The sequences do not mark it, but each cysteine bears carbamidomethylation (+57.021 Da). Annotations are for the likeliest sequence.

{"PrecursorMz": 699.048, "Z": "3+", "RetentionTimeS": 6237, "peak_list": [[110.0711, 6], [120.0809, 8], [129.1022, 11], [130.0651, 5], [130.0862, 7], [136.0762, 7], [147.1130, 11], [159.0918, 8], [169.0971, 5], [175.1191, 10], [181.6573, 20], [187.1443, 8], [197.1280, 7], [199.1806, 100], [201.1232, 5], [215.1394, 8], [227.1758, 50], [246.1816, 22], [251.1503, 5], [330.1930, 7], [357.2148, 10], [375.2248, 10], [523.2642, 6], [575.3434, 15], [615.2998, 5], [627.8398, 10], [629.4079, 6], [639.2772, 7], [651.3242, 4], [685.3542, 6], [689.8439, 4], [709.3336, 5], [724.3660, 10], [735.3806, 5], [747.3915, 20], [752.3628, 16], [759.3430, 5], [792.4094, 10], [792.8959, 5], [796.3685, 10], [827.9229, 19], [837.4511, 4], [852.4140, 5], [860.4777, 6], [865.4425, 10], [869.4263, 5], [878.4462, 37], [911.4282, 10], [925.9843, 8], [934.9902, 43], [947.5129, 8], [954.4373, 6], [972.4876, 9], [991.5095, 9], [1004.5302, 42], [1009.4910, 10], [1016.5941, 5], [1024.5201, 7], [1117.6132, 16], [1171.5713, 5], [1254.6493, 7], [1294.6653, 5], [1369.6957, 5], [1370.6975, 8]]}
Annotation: 147.1130 y1 +K; 246.1816 y2 +V; 375.2248 y3 +E; 575.3434 y5 +TV; 747.3915 y7 +GD; 860.4777 y8 +I; 947.5129 y9 +S; 1004.5302 y10 +G; 1117.6132 y11 +L; 627.8398 y12++ +H; 1369.6957 y13 +D; 685.3542 y13++; 792.4094 y15++ +DV; 827.9229 y16++ +A; 878.4462 y17++ +T; 934.9902 y18++ +L; 227.1758 b2 +LI; 129.1022 y1-H2O; 130.0862 y1-NH3; 357.2148 y3-H2O; 925.9843 y18-H2O++; 199.1806 a2; 187.1443 internal LT-CO; 197.1280 internal LT-H2O; 201.1232 internal SI; 215.1394 internal LT; 251.1503 internal HL; 110.0711 imm. H; 1370.6975 y13 M+1
Hits: {"LILTADVDHLGSIGDTVEVK": 0.99}
Formula: C92H155N23O32 | Theoretical neutral mass: 2094.1208 Da | Matched intensity: 67% | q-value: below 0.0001 | Protein match: Large ribosomal subunit protein bL9 (rplI, P9WH79) | Species: Mycobacterium tuberculosis | Precursor neutral mass: 2094.122 Da

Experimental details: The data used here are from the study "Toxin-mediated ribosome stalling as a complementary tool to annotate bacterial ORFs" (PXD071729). The sample derives from Mycobacterium tuberculosis H37Rv. Digestion protease: trypsin. Mass spectrometer used: Orbitrap Eclipse.